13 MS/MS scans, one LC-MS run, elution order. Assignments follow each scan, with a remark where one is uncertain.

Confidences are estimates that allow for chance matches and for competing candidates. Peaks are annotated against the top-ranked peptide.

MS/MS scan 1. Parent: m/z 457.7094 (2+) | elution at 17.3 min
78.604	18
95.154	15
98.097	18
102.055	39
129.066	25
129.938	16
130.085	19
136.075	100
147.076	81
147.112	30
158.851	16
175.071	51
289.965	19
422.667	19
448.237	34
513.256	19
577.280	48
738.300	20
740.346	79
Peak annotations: no ion series assigned
Possible identities: unknown
Precursor neutral mass: 913.404 Da

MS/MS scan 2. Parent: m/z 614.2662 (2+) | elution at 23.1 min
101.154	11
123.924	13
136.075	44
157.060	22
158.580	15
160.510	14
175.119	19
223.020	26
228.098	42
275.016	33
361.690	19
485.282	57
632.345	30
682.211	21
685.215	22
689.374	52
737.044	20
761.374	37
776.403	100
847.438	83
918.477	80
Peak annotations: no ion series assigned
Possible identities: unidentified
Precursor neutral mass: 1226.518 Da

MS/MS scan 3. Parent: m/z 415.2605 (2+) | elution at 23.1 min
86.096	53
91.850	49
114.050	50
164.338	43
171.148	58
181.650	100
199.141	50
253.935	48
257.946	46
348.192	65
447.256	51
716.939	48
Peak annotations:
348.192: y4
171.148: a2
86.096: immonium L/I
447.256: y5
199.141: b2
Possible identities: {"VVALVSGGK": 0.75}
Precursor neutral mass: 828.506 Da

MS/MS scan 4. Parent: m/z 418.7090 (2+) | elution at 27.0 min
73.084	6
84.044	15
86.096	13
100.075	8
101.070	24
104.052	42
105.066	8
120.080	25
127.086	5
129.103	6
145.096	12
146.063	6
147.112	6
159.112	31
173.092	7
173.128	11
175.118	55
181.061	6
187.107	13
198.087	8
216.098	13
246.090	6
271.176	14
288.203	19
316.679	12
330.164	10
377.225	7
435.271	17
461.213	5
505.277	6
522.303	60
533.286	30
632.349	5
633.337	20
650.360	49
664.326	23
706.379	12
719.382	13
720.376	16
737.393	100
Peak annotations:
175.118: y1
104.052: immonium M
533.286: y4
664.326: y5
288.203: y2
271.176: y2-NH3
86.096: immonium L/I
145.096: a2
173.092: b2
Possible identities: {"ATMNMLR": 0.65}
Precursor neutral mass: 835.403 Da
Apparently also in the isolation window: VSQSFLR, 2+, precursor 418.73. Ions: b2 187.107, y3 435.271, y4 522.303, y5 650.360, y6 737.393

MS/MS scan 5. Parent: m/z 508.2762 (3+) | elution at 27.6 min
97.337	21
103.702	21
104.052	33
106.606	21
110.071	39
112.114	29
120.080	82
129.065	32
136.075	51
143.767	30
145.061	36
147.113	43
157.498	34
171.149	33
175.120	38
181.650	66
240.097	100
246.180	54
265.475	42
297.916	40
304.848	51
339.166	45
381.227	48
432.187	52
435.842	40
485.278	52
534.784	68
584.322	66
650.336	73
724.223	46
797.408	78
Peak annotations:
240.097: b2-NH3
120.080: immonium F
797.408: y6
650.336: y5
534.784: y9^2
584.322: y10^2
339.166: b3-NH3
147.113: y1
110.071: immonium H
Possible identities: {"QQVVGTLFTHHQK": 0.90}
Calculated monoisotopic mass: 1521.8052 Da | Precursor error: +1.0 ppm | Precursor neutral mass: 1521.807 Da

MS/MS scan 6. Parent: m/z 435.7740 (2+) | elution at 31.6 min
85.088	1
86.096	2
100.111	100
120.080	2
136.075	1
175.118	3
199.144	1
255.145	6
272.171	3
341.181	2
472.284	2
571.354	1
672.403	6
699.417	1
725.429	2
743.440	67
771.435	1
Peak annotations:
255.145: y2-NH3
672.403: y6
272.171: y2
175.118: y1
86.096: immonium L/I
472.284: y4
199.144: b2
Possible identities: {"VVLSVTPR": 0.45, "VVSLSIPR": 0.40}
Precursor neutral mass: 869.533 Da

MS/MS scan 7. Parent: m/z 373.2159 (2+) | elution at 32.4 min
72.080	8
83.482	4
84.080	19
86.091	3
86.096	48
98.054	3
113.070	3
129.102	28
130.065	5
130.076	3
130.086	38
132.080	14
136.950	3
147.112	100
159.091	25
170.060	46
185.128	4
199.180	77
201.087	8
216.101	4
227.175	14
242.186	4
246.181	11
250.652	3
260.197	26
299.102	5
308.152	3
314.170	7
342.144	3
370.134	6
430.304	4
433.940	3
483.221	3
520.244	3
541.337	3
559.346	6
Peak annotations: no ion series assigned
Possible identities: not identified
Precursor neutral mass: 744.417 Da

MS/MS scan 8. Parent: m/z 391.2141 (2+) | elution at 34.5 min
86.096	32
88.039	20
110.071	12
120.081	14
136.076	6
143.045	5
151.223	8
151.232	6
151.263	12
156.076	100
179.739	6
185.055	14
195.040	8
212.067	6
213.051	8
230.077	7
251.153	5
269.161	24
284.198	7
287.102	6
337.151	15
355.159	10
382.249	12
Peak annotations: no ion series assigned
Possible identities: no confident match
Precursor neutral mass: 780.414 Da

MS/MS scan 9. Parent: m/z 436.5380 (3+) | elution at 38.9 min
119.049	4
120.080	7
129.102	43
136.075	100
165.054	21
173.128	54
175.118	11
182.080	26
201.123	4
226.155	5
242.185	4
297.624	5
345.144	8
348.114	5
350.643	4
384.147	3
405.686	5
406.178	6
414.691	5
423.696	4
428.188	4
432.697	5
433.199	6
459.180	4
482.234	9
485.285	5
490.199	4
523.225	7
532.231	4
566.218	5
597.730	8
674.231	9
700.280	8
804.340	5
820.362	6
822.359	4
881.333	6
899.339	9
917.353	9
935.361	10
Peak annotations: no ion series assigned
Possible identities: unidentified
Precursor neutral mass: 1306.592 Da

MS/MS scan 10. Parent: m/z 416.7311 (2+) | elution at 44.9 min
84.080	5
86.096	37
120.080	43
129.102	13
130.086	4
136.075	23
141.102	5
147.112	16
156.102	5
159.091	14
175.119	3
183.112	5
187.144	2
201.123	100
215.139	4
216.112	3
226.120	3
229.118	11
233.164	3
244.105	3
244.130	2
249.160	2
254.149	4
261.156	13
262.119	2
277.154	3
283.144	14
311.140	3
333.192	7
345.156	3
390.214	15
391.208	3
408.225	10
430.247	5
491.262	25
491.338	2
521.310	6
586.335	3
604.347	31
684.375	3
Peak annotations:
201.123: a2
86.096: immonium L/I
604.347: y5
491.262: y4
147.112: y1
390.214: y3
159.091: immonium W
129.102: y1-H2O
229.118: b2
333.192: y2
84.080: immonium K-NH3
130.086: y1-NH3
215.139: int. IT
345.156: int. TGW
586.335: y5-H2O
187.144: int. IT-CO
Possible identities: {"DIITGWK": 0.90}
Calculated monoisotopic mass: 831.4491 Da | Precursor error: -1.7 ppm | Precursor neutral mass: 831.448 Da

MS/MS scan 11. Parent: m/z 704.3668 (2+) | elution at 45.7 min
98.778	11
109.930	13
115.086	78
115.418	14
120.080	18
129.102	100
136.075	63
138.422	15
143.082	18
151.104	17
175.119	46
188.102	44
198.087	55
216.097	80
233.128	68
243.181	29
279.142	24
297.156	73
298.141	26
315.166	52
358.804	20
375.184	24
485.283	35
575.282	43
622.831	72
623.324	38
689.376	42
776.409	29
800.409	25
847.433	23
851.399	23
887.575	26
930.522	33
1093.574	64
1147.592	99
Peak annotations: no ion series assigned
Possible identities: no reliable match
Precursor neutral mass: 1406.719 Da

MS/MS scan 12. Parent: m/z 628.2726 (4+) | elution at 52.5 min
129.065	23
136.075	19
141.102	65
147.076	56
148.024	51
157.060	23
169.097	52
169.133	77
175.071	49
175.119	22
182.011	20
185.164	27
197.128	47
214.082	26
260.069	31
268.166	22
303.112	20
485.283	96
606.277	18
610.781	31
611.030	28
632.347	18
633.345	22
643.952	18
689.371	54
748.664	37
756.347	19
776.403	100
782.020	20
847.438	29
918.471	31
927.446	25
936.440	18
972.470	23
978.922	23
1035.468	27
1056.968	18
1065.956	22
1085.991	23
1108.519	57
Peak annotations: no ion series assigned
Possible identities: no reliable match
Precursor neutral mass: 2509.061 Da

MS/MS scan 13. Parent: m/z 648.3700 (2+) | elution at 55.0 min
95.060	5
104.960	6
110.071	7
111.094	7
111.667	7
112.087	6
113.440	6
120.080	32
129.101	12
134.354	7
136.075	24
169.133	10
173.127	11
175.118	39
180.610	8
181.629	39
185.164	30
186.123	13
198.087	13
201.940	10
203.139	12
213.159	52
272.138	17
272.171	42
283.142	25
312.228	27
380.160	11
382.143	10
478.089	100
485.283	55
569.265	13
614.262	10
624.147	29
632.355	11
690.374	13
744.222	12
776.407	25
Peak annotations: no ion series assigned
Possible identities: none found
Precursor neutral mass: 1294.725 Da

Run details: Species: Arabidopsis thaliana. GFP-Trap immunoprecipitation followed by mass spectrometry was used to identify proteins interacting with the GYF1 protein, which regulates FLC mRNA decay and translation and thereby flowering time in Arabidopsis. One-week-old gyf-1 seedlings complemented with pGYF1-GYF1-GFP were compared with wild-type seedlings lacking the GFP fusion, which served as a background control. The sample: material: seedlings; time: 1 week old; genotype: wild type; treatment: GFP-Trap pull-down; extract: GFP-Trap immunoprecipitate, on-bead digest. Protein cleavage by trypsin. Instrument: Orbitrap Eclipse (fragmentation by HCD).